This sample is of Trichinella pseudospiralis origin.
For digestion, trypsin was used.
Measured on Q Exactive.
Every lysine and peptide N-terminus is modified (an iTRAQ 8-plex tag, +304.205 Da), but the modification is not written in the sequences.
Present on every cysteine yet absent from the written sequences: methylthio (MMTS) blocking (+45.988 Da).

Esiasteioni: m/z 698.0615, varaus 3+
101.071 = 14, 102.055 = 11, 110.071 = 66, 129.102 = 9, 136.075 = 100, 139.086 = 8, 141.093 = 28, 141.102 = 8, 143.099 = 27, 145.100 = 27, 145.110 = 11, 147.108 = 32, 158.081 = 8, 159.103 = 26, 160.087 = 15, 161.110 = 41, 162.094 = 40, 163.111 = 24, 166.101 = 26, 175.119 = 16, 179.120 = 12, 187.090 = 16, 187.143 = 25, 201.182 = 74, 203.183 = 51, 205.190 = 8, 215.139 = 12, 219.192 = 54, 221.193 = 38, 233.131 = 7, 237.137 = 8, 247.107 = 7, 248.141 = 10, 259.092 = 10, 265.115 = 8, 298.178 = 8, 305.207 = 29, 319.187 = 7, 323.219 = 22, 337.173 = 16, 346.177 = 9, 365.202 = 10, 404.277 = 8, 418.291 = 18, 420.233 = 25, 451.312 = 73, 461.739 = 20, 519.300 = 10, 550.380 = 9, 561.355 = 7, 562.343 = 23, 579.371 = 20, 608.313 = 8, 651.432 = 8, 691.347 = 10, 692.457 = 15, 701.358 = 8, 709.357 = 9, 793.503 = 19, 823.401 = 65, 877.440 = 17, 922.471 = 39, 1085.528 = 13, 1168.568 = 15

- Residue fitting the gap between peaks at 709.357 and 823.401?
  Gap of 114.044 observed, consistent with residue mass 114.043 for asparagine (N).

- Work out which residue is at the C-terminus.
  Lysine (K).

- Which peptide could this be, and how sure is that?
  DSTTNVYTITLQK
Confidence: 99%

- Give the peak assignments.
  - 101.07: Q immonium
- 136.08: Y immonium
- 305.21: tag ion
- 420.23: b1
- 451.31: y1
- 562.34: y2-NH3
- 579.37: y2
- 608.31: b3
- 691.35: b4-H2O
- 692.46: y3
- 709.36: b4
- 793.50: y4
- 823.40: b5
- 922.47: b6
- 1085.53: b7
- 1168.57: b8-H2O

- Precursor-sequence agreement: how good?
  Error in ppm: -2.2 (calculated m/z 698.0630).

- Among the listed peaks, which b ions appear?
  b1, b3, b4, b5, b6 and b7.

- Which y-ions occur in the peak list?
  y1, y2, y3 and y4.

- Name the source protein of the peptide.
  RWD domain-containing protein 2B (Rwdd2b, A0A0V1K7Z3), residues 118 to 130; it is shared, with other genes numbering 1.